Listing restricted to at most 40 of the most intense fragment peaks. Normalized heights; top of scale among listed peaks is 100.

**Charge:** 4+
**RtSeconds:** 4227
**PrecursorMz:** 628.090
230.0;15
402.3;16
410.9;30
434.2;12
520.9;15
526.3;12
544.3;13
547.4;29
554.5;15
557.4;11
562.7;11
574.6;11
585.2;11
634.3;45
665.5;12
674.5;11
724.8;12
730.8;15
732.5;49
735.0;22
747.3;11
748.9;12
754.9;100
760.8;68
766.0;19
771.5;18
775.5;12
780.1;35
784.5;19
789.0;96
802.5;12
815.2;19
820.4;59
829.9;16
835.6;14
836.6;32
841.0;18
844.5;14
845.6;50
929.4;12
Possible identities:
1. TQPIVLGTASADHTALLWSIETGK	strong
Chemical formula: C112H181N29O36; Monoisotopic mass: 2508.3224 Da; Share of listed intensity explained: 58%; Cleavages seen: 9 of 23; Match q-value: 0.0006; Observed mass: 2508.331 Da
Marked peaks:
mz,ion
434.2,y4
547.4,y5
634.3,y6
820.4,y7
410.9,y7^2
771.5,y14^2
815.2,y15^2
760.8,y22^3
230.0,b2
732.5,b15^2
789.0,b16^2
845.6,b17^2
802.5,y7-H2O
780.1,b16-H2O^2
836.6,b17-H2O^2
929.4,y18^2 or b18-H2O^2

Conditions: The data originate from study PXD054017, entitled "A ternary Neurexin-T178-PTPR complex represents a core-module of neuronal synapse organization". Species in the dataset: Mus musculus and Rattus norvegicus. The sample: material: brain membrane fraction; treatment: affinity purification with anti-NRX1-3; method: Orbitrap Elite, CID top10. The protease here was trypsin. Fragmentation type: CID. Fragment tolerance: 0.5 m/z.